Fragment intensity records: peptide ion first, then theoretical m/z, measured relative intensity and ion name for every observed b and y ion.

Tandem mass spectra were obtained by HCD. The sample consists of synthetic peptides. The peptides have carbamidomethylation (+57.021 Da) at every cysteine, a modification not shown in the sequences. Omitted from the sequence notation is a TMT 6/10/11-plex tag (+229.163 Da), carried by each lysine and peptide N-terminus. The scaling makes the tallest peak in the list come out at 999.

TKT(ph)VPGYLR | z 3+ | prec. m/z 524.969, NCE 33
[
MZ=175.119|INT=559 y1
MZ=288.203|INT=40 y2
MZ=303.174|INT=30 y5++
MZ=331.218|INT=40 b1
MZ=344.742|INT=260 b2++
MZ=435.249|INT=210 b3++
MZ=484.783|INT=240 b4++
MZ=508.288|INT=30 y4
MZ=561.820|INT=90 b6++
MZ=605.341|INT=999 y5
MZ=643.352|INT=300 b7++
MZ=699.894|INT=180 b8++
MZ=704.409|INT=529 y6
]

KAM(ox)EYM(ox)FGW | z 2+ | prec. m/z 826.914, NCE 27
[
MZ=205.097|INT=190 y1
MZ=262.119|INT=180 y2
MZ=409.187|INT=140 y3
MZ=467.775|INT=200 b4++
MZ=549.307|INT=340 b5++
MZ=556.222|INT=70 y4
MZ=587.428|INT=150 b1
MZ=622.825|INT=999 b6++
MZ=658.465|INT=70 b2
MZ=696.359|INT=879 b7++
MZ=719.286|INT=30 y5
MZ=724.870|INT=849 b8++
MZ=805.501|INT=40 b3
MZ=934.543|INT=70 b4
MZ=1097.607|INT=90 b5
MZ=1244.642|INT=60 b6
MZ=1391.710|INT=10 b7
]

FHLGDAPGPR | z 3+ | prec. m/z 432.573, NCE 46
[
MZ=175.119|INT=180 y1
MZ=213.627|INT=40 y4++
MZ=257.652|INT=90 b2++
MZ=272.172|INT=80 y2
MZ=314.194|INT=10 b3++
MZ=329.193|INT=160 y3
MZ=342.705|INT=20 b4++
MZ=377.239|INT=999 b1
MZ=400.219|INT=60 b5++
MZ=426.246|INT=250 y4
MZ=497.283|INT=320 y5
MZ=514.298|INT=440 b2
MZ=612.310|INT=20 y6
MZ=669.331|INT=60 y7
MZ=782.416|INT=10 y8
MZ=799.430|INT=20 b5
]